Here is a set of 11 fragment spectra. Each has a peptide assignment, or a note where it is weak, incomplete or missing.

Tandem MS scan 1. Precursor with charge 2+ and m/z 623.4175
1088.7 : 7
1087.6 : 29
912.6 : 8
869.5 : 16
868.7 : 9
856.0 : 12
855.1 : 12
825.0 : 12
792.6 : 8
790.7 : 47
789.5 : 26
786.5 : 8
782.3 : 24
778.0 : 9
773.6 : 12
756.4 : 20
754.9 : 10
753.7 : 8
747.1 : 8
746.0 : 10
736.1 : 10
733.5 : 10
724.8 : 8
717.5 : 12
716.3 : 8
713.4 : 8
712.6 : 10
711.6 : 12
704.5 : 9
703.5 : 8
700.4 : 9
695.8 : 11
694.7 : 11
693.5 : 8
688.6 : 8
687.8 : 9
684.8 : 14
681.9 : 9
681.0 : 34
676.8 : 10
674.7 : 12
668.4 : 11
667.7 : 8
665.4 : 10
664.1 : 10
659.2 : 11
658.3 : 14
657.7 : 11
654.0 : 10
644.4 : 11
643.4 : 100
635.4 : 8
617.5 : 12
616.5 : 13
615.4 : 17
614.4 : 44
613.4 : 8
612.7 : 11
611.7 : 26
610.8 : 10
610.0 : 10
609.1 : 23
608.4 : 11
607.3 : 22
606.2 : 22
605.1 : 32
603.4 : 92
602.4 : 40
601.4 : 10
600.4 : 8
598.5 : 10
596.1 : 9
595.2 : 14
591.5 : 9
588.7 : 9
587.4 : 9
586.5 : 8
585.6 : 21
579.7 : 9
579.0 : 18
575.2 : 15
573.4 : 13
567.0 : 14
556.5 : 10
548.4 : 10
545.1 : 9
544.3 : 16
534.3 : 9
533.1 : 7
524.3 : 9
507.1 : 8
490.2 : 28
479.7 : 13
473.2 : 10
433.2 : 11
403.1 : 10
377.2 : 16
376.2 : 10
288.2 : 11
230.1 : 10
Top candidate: (+229.16)-FIIPGLK(+229.16)
Confidence: tentative, 55%
Neutral mass: 1244.820 Da
Fragment annotation: y4 (643.4), b3 (603.4), p-H2O 2+ (614.4), b2 (490.2), y5 (756.4), b1 (377.2), y6 (869.5), y4 iso1 (644.4), y1 (376.2), b4 (700.4)

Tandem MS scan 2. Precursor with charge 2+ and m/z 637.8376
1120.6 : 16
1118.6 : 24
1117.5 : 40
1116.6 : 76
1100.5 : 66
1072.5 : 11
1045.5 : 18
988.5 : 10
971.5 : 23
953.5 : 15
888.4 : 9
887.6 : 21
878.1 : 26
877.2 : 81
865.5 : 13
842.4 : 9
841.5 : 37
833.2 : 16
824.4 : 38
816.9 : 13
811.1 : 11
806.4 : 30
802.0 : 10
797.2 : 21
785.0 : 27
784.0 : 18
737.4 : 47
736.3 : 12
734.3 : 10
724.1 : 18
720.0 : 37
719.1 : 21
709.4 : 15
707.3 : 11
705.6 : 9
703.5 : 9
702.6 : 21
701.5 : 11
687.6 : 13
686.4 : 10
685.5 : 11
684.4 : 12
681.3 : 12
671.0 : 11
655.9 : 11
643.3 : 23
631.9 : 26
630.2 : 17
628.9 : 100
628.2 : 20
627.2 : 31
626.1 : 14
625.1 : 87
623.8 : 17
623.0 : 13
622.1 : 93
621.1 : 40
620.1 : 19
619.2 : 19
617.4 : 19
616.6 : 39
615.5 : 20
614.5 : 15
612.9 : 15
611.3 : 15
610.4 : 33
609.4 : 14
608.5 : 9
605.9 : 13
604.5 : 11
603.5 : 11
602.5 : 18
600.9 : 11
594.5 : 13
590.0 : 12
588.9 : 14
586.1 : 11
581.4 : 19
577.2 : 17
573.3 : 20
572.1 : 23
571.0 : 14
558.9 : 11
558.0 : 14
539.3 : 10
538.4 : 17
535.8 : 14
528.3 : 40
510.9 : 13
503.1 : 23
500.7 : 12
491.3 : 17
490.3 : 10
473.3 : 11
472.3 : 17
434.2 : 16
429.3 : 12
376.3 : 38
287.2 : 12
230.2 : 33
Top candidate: (+229.16)-GFGFVSFER
Confidence: fairly confident, 85%
Neutral mass: 1273.661 Da
Fragment annotation: p-H2O 2+ (628.9), b8 (1100.5), b5 (737.4), b6 (824.4), y7 (841.5), b6-H2O (806.4), b7 (971.5), b3 (491.3), b2 (434.2), b7-H2O (953.5), b1 (287.2), y8 (988.5), y7 iso1 (842.4)

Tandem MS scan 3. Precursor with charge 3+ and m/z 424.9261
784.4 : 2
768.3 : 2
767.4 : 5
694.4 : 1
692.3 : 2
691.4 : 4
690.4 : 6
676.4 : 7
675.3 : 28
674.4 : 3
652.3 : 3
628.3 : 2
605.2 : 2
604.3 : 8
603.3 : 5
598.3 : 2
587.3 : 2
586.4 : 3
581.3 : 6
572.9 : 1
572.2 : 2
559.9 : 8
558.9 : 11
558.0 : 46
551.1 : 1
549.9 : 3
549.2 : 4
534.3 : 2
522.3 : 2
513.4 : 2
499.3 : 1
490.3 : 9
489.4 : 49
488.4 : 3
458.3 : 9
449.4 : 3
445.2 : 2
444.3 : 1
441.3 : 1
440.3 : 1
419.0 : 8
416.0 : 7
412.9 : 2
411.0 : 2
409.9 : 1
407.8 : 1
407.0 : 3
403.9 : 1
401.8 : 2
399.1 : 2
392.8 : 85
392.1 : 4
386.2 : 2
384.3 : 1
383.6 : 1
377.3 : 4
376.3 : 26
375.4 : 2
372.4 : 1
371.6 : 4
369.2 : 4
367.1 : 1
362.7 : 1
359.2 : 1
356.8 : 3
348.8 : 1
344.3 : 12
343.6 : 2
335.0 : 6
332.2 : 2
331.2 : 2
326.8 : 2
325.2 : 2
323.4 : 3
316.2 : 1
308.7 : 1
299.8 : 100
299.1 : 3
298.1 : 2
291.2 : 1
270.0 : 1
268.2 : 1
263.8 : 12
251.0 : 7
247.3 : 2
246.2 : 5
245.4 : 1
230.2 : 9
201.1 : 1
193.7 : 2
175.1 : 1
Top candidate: no peptide assigned
Neutral mass: 1271.756 Da

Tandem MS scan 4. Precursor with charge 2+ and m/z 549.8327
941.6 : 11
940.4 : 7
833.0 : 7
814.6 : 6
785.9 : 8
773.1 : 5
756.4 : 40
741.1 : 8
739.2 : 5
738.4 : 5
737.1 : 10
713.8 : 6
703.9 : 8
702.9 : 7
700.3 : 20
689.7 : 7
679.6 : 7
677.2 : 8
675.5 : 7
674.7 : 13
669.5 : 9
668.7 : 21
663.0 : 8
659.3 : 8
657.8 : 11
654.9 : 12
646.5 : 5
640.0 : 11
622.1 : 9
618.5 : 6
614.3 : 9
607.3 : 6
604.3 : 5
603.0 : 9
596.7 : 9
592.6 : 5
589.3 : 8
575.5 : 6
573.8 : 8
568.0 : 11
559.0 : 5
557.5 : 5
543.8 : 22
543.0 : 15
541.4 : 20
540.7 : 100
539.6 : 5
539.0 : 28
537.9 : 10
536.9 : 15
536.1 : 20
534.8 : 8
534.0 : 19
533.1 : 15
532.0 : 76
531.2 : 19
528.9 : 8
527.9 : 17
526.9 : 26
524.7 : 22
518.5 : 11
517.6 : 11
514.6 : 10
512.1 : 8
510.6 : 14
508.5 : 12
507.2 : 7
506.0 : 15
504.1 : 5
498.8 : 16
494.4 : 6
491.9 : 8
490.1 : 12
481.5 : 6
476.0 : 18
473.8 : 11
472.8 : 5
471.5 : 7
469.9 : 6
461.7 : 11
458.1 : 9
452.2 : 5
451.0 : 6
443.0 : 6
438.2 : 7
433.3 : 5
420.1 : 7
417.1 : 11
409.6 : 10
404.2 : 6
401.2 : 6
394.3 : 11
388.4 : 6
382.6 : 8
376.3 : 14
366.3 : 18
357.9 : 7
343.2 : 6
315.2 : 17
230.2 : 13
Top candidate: no peptide assigned
Neutral mass: 1097.651 Da

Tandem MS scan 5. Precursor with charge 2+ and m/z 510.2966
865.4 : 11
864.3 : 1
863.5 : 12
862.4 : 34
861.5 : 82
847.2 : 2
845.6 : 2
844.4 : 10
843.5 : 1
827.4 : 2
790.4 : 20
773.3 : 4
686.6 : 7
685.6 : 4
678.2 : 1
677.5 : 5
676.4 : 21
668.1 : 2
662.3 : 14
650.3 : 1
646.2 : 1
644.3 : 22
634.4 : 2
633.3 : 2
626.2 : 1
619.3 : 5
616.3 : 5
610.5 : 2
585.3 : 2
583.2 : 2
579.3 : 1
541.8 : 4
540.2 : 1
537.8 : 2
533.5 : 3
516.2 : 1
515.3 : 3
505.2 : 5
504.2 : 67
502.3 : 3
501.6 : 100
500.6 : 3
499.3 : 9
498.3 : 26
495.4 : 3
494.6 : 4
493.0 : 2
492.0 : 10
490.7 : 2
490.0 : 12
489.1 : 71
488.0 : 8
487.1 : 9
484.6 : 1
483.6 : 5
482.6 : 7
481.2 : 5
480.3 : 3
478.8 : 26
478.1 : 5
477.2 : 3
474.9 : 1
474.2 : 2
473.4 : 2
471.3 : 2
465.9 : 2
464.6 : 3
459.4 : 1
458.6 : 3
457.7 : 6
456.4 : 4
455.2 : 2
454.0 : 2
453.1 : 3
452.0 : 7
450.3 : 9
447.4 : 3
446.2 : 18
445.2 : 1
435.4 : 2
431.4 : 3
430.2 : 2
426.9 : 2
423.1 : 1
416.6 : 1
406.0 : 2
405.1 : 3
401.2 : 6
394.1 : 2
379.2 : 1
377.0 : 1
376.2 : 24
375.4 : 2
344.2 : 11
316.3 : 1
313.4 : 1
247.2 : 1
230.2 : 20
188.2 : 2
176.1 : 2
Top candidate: unassigned
Neutral mass: 1018.579 Da

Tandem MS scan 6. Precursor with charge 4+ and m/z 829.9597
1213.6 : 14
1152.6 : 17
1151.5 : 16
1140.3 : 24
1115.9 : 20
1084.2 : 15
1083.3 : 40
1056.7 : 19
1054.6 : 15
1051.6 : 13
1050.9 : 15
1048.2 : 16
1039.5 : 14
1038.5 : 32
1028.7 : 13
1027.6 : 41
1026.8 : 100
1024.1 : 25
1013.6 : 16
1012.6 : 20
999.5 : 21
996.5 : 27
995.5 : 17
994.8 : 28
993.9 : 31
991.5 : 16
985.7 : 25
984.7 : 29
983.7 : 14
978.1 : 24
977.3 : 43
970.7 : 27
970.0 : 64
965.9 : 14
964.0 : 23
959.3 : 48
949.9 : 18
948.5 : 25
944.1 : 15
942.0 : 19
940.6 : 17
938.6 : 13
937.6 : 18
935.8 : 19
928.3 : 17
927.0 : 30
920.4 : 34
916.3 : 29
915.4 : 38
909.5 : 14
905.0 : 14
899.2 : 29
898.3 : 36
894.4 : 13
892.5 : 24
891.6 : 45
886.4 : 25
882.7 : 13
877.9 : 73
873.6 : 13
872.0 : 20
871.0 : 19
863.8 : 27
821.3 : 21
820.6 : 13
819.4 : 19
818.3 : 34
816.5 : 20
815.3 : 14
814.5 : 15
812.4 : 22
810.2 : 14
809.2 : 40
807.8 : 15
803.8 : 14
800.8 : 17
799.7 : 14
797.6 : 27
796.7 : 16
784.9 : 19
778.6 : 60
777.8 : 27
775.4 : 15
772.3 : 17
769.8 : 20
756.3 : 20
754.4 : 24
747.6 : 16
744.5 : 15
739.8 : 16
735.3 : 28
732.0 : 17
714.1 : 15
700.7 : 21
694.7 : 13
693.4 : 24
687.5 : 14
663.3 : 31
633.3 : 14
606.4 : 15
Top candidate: not identified
Neutral mass: 3315.810 Da

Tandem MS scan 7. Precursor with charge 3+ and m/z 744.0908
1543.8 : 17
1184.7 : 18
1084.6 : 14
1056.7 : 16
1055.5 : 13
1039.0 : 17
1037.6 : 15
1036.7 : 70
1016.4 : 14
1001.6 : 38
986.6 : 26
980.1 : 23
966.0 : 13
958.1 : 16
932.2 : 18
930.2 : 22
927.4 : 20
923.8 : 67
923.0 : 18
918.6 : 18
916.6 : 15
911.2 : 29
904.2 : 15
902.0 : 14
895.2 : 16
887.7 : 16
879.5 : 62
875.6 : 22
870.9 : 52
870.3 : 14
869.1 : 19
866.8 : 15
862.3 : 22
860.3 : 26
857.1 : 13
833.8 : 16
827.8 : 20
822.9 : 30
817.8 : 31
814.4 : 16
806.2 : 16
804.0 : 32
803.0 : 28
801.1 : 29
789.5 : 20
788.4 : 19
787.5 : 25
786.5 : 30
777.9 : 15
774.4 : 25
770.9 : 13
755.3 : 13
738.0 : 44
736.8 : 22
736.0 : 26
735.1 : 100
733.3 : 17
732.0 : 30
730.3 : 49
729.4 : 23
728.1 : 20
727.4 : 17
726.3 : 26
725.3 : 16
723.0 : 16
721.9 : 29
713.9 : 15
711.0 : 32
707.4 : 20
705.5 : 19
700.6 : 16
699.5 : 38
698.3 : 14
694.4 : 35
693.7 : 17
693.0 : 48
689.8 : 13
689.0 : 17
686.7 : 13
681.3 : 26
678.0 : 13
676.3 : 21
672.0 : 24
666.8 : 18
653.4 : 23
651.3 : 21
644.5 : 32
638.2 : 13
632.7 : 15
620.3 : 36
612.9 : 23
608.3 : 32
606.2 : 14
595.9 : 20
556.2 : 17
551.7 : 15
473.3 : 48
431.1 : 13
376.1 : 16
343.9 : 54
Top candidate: unassigned
Neutral mass: 2229.251 Da

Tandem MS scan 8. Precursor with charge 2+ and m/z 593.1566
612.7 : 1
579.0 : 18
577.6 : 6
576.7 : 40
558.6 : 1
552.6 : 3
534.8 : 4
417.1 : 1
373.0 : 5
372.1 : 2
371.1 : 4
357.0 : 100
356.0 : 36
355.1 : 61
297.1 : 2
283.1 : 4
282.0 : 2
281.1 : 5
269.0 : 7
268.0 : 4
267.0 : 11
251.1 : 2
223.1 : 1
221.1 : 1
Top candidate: unassigned
Neutral mass: 1184.299 Da

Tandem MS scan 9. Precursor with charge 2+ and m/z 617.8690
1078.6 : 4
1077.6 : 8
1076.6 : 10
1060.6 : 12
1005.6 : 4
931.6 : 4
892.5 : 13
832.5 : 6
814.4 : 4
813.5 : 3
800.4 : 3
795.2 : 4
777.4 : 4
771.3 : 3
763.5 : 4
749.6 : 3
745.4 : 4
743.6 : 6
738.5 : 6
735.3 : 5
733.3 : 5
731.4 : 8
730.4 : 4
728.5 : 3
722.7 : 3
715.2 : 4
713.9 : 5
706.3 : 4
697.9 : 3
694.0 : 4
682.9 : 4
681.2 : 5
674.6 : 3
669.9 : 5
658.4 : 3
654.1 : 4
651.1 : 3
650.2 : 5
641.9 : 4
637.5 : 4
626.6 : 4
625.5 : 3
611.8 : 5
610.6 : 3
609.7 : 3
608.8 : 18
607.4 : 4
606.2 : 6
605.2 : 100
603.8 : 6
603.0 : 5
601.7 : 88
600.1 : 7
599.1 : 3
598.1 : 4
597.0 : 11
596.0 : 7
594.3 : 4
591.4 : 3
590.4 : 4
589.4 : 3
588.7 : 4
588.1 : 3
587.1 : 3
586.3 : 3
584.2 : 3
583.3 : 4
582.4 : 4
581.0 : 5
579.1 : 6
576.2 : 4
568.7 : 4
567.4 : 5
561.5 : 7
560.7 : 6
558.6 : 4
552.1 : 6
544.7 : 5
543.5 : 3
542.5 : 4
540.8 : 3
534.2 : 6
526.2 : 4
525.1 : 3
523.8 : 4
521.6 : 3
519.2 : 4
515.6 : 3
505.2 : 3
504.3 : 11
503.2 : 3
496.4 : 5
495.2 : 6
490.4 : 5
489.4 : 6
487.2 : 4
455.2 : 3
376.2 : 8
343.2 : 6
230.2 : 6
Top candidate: (+229.16)-LFQLTVER
Confidence: leaning, 75%
Neutral mass: 1233.723 Da
Fragment annotation: p-H2O 2+ (608.8), y7 (892.5), b7 (1060.6), y4 (504.3), b4 (731.4), b5 (832.5), b1 (343.2), b6 (931.6), y6 (745.4), y4-NH3 (487.2), a3 (590.4), y4 iso1 (505.2)

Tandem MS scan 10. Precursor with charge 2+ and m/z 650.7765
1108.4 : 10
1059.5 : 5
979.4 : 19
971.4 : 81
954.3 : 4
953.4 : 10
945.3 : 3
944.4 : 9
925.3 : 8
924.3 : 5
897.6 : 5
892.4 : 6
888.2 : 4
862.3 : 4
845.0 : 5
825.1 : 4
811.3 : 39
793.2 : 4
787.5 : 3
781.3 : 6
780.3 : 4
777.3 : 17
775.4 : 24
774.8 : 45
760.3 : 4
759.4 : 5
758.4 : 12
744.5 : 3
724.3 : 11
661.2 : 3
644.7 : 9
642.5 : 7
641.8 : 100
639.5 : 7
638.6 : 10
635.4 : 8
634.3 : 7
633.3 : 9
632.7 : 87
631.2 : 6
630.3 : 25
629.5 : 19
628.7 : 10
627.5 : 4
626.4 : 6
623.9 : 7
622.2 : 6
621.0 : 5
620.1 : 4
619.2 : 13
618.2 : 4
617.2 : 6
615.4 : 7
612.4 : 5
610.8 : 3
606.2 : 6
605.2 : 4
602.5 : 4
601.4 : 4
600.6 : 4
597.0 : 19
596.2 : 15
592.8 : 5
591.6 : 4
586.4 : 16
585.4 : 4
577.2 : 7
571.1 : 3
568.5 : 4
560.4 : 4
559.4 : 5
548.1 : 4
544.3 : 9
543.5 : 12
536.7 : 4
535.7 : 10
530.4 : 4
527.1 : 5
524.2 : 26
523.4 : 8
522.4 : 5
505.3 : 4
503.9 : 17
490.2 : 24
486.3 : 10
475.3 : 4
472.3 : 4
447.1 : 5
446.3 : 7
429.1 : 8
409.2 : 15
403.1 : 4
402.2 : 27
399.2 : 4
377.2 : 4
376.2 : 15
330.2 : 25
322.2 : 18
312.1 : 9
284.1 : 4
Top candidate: (+42.01)-STVC(+57.02)SAEDSFR
Confidence: fairly confident, 95%
Protein's organism: Rattus norvegicus | Neutral mass: 1299.538 Da
Fragment annotation: p-H2O 2+ (641.8), y8 (971.4), y7 (811.3), y4 (524.2), b6-H2O (630.3), b3 (330.2), b4 (490.2), b9 (979.4), y2 (322.2), b7 (777.3), y10 2+ (586.4), y3 (409.2), y6 (724.3), b10-H2O (1108.4), y8 2+ (486.3), y9 2+ (535.7), b3-H2O (312.1), b5 (577.2), b6-H2O iso1 (631.2), b8 (892.4)

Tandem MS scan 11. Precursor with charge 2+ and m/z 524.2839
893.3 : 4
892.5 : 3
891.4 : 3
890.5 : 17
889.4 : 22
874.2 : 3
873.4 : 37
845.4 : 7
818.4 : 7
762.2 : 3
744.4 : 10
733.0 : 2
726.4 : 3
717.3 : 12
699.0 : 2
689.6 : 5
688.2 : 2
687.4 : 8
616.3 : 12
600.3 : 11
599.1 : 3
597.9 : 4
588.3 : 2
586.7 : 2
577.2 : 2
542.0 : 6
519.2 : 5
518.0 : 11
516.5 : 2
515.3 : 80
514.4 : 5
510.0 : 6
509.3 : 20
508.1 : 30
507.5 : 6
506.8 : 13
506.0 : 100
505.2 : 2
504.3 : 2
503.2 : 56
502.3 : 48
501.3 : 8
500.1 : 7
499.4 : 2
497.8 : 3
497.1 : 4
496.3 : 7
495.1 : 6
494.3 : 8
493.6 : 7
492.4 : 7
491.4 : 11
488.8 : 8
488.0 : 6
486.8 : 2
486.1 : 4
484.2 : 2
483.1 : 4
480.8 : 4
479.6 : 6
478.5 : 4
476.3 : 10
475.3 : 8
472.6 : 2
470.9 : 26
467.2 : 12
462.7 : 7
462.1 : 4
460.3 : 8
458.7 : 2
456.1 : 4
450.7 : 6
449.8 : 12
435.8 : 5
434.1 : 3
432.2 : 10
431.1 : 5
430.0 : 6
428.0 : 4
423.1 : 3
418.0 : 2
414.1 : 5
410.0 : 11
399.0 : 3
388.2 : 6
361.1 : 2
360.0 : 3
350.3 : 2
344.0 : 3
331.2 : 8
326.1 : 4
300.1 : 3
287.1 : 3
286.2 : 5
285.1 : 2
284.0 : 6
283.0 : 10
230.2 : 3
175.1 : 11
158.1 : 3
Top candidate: (+229.16)-TTPASGER
Confidence: fairly confident, 90%
Protein's organism: Rattus norvegicus | Neutral mass: 1046.553 Da
Fragment annotation: p-H2O 2+ (515.3), b7 (873.4), y6 (616.3), y7 (717.3), b4 (600.3), y1 (175.1), b6 (744.4), b2 (432.2), b5 (687.4), a3 (501.3), b1 (331.2), b6-H2O (726.4), b7 iso1 (874.2), y1-NH3 (158.1)

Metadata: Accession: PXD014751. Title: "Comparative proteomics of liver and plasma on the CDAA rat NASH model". Sample: Rattus norvegicus. Experimental condition: strain: Han Wistar (RjHan:WI); time: 12 weeks on diet; diet: CDAA and CSAA animals mixed in one TMT plex. The digesting enzyme was trypsin. Acquired on Orbitrap Fusion Lumos with CID. Fragment masses are of low resolution, good to about 0.5 m/z.